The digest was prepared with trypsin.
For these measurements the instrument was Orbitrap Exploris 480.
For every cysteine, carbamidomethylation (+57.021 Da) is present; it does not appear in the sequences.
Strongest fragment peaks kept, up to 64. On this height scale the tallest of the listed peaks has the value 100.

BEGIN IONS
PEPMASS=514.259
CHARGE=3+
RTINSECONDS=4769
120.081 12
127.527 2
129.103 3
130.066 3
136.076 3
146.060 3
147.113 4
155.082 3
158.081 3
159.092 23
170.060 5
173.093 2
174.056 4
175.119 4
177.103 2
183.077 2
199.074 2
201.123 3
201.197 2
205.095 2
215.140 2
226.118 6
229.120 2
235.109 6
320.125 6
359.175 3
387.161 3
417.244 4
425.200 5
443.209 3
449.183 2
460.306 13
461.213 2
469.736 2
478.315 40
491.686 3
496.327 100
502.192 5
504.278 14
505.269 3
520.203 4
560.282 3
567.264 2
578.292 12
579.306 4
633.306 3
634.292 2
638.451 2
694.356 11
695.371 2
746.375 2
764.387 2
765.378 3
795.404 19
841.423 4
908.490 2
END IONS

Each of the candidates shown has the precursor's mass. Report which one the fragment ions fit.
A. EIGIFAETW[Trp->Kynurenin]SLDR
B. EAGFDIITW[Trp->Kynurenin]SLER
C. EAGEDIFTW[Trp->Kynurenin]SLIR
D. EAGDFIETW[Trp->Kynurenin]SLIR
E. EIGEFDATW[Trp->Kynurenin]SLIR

(B)
Matched b and y ions stand at 1 for A, 8 for B, 1 for C, 3 for D and 1 for E.

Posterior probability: 0.90
Ions assigned: Imm-F (120.081), Imm-W (159.092), a2 (173.093), y1 (175.119), b2-H2O (183.077), internal-GFD (320.125), b4-H2O (387.161), y3 (417.244), b5-H2O (502.192), y4 (504.278), b5 (520.203), y9-NH3++ (560.282), y5 (694.356), b7 (746.375), y6 (795.404), y7 (908.490)